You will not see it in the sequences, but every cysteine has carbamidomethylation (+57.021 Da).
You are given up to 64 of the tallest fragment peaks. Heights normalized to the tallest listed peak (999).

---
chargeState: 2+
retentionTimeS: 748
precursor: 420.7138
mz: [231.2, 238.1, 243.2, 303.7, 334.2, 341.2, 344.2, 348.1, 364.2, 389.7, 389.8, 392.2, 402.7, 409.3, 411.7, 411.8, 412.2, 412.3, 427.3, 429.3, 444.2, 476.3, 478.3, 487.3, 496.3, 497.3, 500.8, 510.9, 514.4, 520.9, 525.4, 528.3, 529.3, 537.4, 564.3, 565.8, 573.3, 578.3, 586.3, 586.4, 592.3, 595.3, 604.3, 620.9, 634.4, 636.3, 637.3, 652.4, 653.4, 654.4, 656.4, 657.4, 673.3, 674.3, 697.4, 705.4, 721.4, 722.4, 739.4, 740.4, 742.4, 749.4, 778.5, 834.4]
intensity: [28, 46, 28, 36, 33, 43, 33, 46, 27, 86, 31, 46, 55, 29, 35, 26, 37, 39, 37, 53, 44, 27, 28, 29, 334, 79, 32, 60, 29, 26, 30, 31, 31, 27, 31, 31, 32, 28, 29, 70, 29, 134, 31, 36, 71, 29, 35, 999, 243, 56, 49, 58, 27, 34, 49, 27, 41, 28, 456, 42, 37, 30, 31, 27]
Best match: TSGVSRSF
Certainty: very strong, 99%
Modified residues: none; Formula: C35H57N11O13; Precursor error: -0.8 ppm; Intensity explained: 57%; Source protein: Synemin (SYNM, O15061); Position in protein: 1394-1401; Residues the ladder does not order: R6-F8
Annotated peaks: {"y3": 409.3, "y4-18": 478.3, "y4": 496.3, "y4 isotope": 497.3, "y5": 595.3, "y6-18": 634.4, "y6": 652.4, "y6 isotope": 653.4, "b7-18": 657.4, "y7-18": 721.4, "y7": 739.4, "y7 isotope": 740.4}

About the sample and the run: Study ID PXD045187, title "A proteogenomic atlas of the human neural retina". Origin (species): Homo sapiens. Experimental condition: material: neural retina; clinical group: healthy (no visual impairment). Cleavage enzyme: chymotrypsin. MS used: timsTOF Pro 2. MS2 resolution: low (0.5 m/z tolerance).